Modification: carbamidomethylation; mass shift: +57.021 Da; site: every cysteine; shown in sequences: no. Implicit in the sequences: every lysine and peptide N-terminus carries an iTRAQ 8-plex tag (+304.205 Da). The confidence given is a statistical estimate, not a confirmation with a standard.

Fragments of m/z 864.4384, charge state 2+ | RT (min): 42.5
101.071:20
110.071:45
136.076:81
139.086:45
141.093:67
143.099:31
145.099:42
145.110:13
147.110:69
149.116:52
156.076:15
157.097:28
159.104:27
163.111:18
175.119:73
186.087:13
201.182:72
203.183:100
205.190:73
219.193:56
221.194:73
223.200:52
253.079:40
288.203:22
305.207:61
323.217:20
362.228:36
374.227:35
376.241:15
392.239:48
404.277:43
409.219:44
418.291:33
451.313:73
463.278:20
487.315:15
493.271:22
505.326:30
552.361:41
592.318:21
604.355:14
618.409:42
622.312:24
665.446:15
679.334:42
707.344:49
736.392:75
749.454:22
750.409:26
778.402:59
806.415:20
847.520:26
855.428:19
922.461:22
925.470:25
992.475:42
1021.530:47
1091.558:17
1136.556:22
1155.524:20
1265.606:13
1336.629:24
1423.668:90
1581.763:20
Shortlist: {"SAEDVADVVEYAR": 0.99}
Elemental formula: C67[13C]7H118N19[15N]O27
Calculated monoisotopic mass: 1726.8680 Da
Mass error: -3.4 ppm
Matched intensity: 26%
Cleavages seen: 9 of 12
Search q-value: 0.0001
Residues the ladder does not order: A6-D7, V9-E10, Y11-A12
Annotated peaks: 136.076 [imm. Y]; 736.392 [y6]; 175.119 [y1]; 707.344 [b4]; 392.239 [b1]; 1021.530 [y9]; 409.219 [y3]; 992.475 [b7]; 1336.629 [y12]; 922.461 [y8]; 1136.556 [y10]; 592.318 [b3]; 806.415 [b5]; 463.278 [b2]; 855.428 [precursor-H2O^2+]; 1091.558 [b8]; 1265.606 [y11]

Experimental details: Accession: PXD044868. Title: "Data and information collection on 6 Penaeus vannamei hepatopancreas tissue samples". Taxonomy: Penaeus vannamei. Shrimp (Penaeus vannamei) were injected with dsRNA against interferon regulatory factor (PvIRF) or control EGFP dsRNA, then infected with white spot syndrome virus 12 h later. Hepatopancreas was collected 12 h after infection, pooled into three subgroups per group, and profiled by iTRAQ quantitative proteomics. Conditions of this sample: material: hepatopancreas; treatment: white spot syndrome virus infection; time: 12 h post infection. Proteins were subjected to digestion with trypsin. The spectra were recorded on Q Exactive HF.